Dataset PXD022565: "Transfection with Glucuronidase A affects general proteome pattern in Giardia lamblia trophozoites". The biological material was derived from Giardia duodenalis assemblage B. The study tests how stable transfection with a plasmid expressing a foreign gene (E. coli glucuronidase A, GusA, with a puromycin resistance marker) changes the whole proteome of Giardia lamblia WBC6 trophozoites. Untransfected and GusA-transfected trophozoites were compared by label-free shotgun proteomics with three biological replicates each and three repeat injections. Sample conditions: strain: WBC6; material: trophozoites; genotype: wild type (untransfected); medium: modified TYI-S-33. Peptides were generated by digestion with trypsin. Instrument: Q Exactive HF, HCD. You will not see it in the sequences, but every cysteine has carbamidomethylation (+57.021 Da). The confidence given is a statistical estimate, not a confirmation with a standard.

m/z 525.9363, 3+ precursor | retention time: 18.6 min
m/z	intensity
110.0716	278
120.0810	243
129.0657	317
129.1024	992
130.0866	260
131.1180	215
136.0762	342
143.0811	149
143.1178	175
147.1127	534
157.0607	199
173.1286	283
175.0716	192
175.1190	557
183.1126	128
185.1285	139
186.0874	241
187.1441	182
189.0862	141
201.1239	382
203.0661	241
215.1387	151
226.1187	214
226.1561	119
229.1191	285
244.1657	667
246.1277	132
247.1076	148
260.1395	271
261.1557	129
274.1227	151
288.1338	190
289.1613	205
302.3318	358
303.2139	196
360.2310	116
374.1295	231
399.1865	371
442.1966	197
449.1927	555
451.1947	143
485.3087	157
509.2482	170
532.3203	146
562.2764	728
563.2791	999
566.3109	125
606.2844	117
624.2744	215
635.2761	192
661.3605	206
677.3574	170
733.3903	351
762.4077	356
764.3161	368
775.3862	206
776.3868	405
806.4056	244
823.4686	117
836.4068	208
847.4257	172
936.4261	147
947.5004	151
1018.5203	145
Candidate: ESDIIAGQTETAGKR
ID confidence: probable
Molecular formula: C64H110N20O26; Calculated monoisotopic mass: 1574.7900 Da; Backbone bonds with an ion: 9 of 14; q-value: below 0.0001; Measured neutral mass: 1574.787 Da; Order not fixed by the main ion series: E1-I4, G7-Q8, T11-A12
What each peak is: y1 at 175.1190; a2 at 189.0862; y2 at 303.2139; y3 at 360.2310; y5 at 532.3203; y11++ at 566.3109; y6 at 661.3605; y7 at 762.4077; y9 at 947.5004; y10 at 1018.5203
Looks chimeric with: SDNGLICGGR, 2+, precursor 524.75. Ions: b2 at 203.0661; y3 at 289.1613; b4 at 374.1295; y4 at 449.1927; y5 at 562.2764